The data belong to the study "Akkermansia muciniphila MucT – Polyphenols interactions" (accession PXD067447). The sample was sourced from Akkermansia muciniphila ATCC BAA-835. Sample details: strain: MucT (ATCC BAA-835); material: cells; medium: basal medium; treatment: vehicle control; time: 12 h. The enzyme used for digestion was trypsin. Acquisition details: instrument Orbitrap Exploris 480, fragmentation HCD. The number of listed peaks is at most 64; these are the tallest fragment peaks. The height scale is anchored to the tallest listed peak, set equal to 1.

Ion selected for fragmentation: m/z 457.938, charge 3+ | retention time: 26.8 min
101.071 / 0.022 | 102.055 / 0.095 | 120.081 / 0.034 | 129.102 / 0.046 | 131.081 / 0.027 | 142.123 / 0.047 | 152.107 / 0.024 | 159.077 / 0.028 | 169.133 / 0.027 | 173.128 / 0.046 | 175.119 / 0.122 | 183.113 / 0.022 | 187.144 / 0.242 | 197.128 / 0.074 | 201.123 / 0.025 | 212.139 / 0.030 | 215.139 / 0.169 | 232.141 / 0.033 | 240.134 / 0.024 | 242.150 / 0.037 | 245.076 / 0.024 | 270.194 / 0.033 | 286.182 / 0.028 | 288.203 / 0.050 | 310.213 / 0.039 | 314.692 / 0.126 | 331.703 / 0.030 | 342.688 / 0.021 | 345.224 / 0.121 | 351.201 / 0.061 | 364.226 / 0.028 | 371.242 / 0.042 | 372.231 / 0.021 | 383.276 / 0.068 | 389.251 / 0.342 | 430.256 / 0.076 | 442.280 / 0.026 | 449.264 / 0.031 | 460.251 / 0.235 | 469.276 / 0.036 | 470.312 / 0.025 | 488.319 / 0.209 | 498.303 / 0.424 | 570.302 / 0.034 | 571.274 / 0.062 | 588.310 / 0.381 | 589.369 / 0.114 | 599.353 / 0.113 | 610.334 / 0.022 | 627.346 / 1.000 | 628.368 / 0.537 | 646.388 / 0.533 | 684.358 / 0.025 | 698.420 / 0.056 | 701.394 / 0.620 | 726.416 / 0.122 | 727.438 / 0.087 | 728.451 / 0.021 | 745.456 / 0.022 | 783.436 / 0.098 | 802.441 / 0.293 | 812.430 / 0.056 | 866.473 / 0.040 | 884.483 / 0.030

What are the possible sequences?
RLLDEVGTVTIR (0.99)

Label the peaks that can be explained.
| m/z | ion |
|---|---|
| 627.346 | b(5) |
| 646.388 | y(6) |
| 498.303 | b(4) |
| 389.251 | y(3) |
| 187.144 | internal TI-CO |
| 488.319 | y(4) |
| 215.139 | internal TI |
| 314.692 | y(6)-H2O 2+ |
| 175.119 | y(1) |
| 726.416 | b(6) |
| 589.369 | y(5) |
| 599.353 | a(5) |
| 783.436 | b(7) |
| 102.055 | imm(E) |
| 197.128 | internal TI-H2O |
| 383.276 | b(3) |
| 698.420 | a(6) |
| 288.203 | y(2) |
| 173.128 | internal TV-CO |
| 371.242 | y(3)-H2O |
| 866.473 | b(8)-H2O |
| 270.194 | b(2) |
| 884.483 | b(8) |
| 364.226 | y(7)-H2O 2+ |
| 286.182 | y(5)-H2O 2+ |
| 159.077 | internal GT |
| 131.081 | internal GT-CO |
| 201.123 | internal TV |
| 470.312 | y(4)-H2O |
| 245.076 | internal DE |
| 745.456 | y(7) |
| 183.113 | internal TV-H2O |

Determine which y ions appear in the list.
y1, y2, y3, y4, y5, y6 and y7.

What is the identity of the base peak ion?
The ion b(5) gives the peak at m/z 627.346; it corresponds to the first 5 residues (RLLDE), charge 1+.